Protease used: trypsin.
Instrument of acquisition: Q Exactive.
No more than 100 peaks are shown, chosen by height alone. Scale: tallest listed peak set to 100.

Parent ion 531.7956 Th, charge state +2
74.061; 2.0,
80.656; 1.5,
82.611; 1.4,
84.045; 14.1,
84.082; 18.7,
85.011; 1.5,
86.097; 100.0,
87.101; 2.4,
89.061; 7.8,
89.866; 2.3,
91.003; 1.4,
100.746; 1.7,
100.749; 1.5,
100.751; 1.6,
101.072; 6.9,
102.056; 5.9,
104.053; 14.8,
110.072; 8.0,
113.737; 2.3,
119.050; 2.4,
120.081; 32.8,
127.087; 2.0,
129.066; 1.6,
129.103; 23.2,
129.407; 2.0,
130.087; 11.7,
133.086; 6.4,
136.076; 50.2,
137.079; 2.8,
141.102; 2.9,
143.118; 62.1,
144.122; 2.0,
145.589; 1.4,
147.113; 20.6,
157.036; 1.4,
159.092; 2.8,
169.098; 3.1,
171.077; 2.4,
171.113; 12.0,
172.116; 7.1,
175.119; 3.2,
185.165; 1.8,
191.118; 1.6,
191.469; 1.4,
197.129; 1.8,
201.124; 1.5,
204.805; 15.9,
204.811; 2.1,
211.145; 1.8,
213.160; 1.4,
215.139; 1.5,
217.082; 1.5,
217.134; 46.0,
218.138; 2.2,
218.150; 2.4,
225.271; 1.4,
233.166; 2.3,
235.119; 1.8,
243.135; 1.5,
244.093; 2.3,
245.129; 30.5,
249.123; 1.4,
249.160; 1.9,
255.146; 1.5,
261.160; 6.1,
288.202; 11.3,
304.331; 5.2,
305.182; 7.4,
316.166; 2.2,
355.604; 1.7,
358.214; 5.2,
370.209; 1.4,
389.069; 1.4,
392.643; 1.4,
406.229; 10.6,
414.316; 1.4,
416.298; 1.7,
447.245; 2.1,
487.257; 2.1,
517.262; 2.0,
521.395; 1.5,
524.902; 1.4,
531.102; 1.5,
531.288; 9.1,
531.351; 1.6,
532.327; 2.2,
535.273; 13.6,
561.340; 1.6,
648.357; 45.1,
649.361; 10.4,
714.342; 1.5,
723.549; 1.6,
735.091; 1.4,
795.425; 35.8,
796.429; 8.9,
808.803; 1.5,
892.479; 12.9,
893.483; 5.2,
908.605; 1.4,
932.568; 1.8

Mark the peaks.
[(147.113, "y1+ +K"), (218.150, "y2+ +A"), (305.182, "y3+ +S"), (406.229, "y4+ +T"), (535.273, "y5+ +E"), (648.357, "y6+ +L"), (795.425, "y7+ +F"), (892.479, "y8+ +P"), (171.113, "b2+ +GI"), (129.103, "y1-H2O+"), (130.087, "y1-NH3+"), (201.124, "y2-NH3+"), (517.262, "y5-H2O+"), (316.166, "y6-NH3++"), (143.118, "a2+"), (211.145, "int(IP)"), (215.139, "int(LE-CO)"), (217.134, "int(PF-CO)"), (233.166, "int(FL-CO)"), (243.135, "int(LE)"), (245.129, "int(PF)"), (261.160, "int(FL)"), (358.214, "int(IPF)"), (487.257, "int(PFLE)"), (74.061, "immonium T"), (84.045, "immonium E-H2O"), (84.082, "immonium K-NH3"), (86.097, "immonium L/I"), (102.056, "immonium E"), (120.081, "immonium F"), (87.101, "immonium L/I 13C"), (144.122, "a2+ 13C"), (218.138, "int(PF-CO) 13C"), (649.361, "y6+ 13C"), (796.429, "y7+ 13C"), (893.483, "y8+ 13C")]

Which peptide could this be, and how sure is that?
#1 GIPFLETSAK, 0.99

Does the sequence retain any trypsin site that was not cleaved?
No missed sites.

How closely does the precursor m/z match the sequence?
Calculation gives m/z 531.7951, hence an error of +0.9 ppm.

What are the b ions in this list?
b2.

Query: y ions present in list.
y1, y2, y3, y4, y5, y6, y7 and y8.